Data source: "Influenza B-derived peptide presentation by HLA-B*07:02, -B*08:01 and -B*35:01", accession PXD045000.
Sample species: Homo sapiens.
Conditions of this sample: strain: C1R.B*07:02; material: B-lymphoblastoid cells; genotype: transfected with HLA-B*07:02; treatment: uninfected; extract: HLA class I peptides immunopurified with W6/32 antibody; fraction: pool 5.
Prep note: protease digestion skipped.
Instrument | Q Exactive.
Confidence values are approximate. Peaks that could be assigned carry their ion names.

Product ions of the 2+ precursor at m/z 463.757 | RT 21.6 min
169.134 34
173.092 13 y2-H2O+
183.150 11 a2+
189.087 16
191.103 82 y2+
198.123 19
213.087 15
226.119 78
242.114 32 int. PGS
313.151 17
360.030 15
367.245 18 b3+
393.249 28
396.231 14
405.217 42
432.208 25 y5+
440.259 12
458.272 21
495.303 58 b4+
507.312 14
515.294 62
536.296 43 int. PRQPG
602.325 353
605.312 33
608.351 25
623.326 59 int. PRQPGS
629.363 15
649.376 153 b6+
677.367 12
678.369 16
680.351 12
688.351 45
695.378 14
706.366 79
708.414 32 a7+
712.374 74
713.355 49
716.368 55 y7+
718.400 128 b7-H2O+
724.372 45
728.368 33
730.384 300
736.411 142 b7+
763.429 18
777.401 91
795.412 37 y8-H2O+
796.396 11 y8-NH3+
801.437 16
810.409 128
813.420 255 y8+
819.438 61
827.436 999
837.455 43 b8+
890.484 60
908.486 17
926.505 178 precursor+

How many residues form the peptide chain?
9 residues long.

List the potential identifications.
{"LPRQPGSTA": "firm"}

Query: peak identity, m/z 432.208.
mz=432.208; ion=y5+; description=the last 5 residues (PGSTA), charge 1+

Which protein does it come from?
Cyclin-G-associated kinase (GAK, O14976), residues 754 to 762.

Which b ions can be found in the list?
b3, b4, b6, b7 and b8.